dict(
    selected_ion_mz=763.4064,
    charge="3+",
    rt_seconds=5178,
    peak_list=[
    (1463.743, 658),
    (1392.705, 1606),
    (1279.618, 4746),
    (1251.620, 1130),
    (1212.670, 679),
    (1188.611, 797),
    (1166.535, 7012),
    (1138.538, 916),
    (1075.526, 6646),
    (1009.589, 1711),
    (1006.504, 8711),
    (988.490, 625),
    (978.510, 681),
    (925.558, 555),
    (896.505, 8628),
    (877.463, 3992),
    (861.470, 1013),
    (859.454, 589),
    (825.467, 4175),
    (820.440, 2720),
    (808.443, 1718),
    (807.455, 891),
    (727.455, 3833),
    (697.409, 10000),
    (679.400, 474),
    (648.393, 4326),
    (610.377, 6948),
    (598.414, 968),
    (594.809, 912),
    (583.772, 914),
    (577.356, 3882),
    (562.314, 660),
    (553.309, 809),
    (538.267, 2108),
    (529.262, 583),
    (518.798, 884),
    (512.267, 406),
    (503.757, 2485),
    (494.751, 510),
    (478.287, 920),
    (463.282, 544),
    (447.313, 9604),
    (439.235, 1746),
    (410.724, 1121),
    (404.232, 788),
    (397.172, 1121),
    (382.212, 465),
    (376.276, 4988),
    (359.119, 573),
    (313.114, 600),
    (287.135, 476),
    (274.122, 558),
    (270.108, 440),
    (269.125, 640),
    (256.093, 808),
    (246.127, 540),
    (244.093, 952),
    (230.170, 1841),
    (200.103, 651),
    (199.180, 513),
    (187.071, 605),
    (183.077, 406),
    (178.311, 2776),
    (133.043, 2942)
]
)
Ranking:
  [TMT6plex]-TFVADGGEC[Carbamidomethyl]LIAQSYAK[TMT6plex] | confident, 99%
Formula: C96[13C]8H164N22[15N]2O31S
Error: +2.2 ppm
Explained intensity: 74%
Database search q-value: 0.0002
Residues the ladder does not order: T1-F2, D5-G6
Interpreted peaks:
- 697.409: y(4)+
- 447.313: y(2)+
- 1006.504: b(8)+
- 896.505: y(6)+
- 1166.535: b(9)+
- 610.377: y(3)+
- 376.276: y(1)+
- 1279.618: b(10)+
- 648.393: b(4)+
- 825.467: y(5)+
- 877.463: b(7)+
- 577.356: b(3)+
- 133.043: Imm-C(cam)
- 820.440: b(6)+
- 230.170: whole tag
- 808.443: y(5)-NH3+
- 1009.589: y(7)+
- 1392.705: b(11)+
- 1251.620: a(10)+
- 244.093: internal ADG
- 478.287: b(2)+
- 1138.538: a(9)+
- 807.455: y(5)-H2O+
- 404.232: y(5)-H2O++
- 978.510: a(8)+
- 1463.743: b(12)+
- 200.103: internal AQ
- 269.125: internal AQS-H2O
- 988.490: b(8)-H2O+
- 187.071: internal AD
- 859.454: b(7)-H2O+
- 359.119: internal DGGE
- 274.122: internal C[Carbamidomethyl]L
- 246.127: internal C[Carbamidomethyl]L-CO
- 287.135: internal AQS
- 679.400: y(4)-H2O+

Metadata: Sample source (organism): Arabidopsis thaliana. Sample conditions: strain: Col-4; material: seedlings; genotype: wild type; medium: half-strength Murashige and Skoog, 1% sucrose, agar; fraction: 5. Proteins were digested with trypsin. Instrument: Orbitrap Fusion Lumos; fragmentation: HCD.